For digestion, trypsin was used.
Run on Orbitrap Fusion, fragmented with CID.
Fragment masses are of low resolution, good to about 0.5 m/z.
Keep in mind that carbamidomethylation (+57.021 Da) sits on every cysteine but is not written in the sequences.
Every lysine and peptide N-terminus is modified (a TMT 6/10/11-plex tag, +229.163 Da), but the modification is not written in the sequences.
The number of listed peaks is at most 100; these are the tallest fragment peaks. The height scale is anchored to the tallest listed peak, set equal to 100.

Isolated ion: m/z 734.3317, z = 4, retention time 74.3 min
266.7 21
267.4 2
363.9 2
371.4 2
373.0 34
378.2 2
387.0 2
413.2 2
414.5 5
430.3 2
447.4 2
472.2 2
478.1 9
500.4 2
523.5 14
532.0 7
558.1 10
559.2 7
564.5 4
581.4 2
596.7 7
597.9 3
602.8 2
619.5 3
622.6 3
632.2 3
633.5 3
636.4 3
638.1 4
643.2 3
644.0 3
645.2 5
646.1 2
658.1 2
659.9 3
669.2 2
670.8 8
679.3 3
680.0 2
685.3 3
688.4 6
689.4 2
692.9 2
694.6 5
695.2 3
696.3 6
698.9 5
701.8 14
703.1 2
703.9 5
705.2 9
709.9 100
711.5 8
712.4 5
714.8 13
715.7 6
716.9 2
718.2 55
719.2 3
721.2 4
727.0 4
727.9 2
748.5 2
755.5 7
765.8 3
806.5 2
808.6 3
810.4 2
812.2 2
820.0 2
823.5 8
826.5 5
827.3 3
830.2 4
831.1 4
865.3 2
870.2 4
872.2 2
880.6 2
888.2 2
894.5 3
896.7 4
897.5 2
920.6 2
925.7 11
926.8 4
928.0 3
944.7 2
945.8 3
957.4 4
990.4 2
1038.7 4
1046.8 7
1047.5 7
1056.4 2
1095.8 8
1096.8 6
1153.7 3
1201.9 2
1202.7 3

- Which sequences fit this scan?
  AIPEDAVHEDS(+79.97)GDEDGEDPDKR
Assignment confidence: 0.99
Close rivals: none in contention

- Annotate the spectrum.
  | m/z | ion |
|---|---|
| 266.7 | y2²⁺ |
| 373.0 | y4²⁺ |
| 523.5 | y7²⁺ |
| 414.5 | b2 |
| 755.5 | b5 |
| 826.5 | b6 |
| 925.7 | b7 |
| 688.4 | b11-H3PO4²⁺ |
| 896.7 | b15-H3PO4²⁺ |
| 1095.8 | b19-H3PO4²⁺ or b18²⁺ |
| 709.9 | precursor-H3PO4⁴⁺ |
| 827.3 | b6 iso1 |
| 926.8 | b7 iso1 |

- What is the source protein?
  Histone deacetylase 2 (Hdac2, P70288), residues 384 to 405.

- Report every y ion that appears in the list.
  y2, y4 and y7.

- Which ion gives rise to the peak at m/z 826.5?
  m/z: 826.5 | Ion: b6 | Description: the first 6 residues (AIPEDA), charge 1+